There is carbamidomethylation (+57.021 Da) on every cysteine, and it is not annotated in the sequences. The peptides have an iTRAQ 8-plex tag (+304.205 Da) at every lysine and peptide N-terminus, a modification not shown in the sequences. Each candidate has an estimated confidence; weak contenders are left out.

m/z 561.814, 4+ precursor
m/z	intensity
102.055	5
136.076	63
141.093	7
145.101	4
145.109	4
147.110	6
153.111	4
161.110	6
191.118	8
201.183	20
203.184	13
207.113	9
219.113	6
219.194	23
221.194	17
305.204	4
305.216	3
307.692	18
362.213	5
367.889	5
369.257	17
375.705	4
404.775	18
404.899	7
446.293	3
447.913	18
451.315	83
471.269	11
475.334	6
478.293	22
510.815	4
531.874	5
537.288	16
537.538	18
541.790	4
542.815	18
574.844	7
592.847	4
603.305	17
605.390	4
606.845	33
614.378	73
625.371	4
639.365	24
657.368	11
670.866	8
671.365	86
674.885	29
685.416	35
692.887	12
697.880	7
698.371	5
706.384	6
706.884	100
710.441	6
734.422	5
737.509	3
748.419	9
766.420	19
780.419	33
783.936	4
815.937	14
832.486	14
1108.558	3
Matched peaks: b7++ 706.884, b6++ 671.365, y1+ 451.315, y2+ 614.378, imm Y 136.076, y3+ 685.416, b8++ 780.419, b5++ 606.845, b3++ 478.293, b4++ 542.815, b2++ 404.775, y2++ 307.692, b1++ 369.257, b9++ 815.937, y4+ 832.486, int AF-CO 191.118, b7-H2O++ 697.880, int AF 219.113, b7-NH3++ 698.371, imm E 102.055, b1+ 737.509, intact tag 305.216
Interpretation: KAM(+15.99)EQEAFAYK [0.99]
Calculated mass: 2243.2388 Da
Order taken from the database: none

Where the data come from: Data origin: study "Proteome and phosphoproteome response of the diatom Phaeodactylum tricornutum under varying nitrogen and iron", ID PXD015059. This sample is of Phaeodactylum tricornutum origin. Sample details: material: cells; fraction: fraction 2. The instrument in this experiment was LTQ Orbitrap Velos.